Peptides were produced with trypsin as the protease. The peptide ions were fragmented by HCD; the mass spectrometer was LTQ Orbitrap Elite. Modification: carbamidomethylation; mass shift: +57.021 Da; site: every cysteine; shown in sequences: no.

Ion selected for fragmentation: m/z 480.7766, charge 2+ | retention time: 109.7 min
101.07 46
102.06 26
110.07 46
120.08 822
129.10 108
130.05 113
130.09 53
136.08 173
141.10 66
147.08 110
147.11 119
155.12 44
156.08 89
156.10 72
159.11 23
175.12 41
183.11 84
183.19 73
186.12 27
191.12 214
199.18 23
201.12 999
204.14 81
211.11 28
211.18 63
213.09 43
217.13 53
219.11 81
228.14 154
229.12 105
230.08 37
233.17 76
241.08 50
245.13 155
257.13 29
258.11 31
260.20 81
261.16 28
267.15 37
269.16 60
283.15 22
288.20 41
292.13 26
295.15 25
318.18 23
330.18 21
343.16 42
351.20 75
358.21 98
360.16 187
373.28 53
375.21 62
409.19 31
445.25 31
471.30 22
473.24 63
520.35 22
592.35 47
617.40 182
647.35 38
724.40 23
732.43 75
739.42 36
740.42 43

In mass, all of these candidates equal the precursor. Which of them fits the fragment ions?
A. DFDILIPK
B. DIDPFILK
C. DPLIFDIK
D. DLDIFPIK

B

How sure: high, 99%
Fragment matches: F immonium (120.08), y1-H2O (129.10), y1-NH3 (130.09), y1 (147.11), a2 (201.12), b2-H2O (211.11), internal-DP (213.09), internal-PF-CO (217.13), b2 (229.12), internal-FI-CO (233.17), internal-PF (245.13), y2 (260.20), internal-FI (261.16), internal-PFI (358.21), internal-DPF (360.16), y3 (373.28), internal-PFIL (471.30), internal-IDPF (473.24), y4 (520.35), y5 (617.40), y6 (732.43)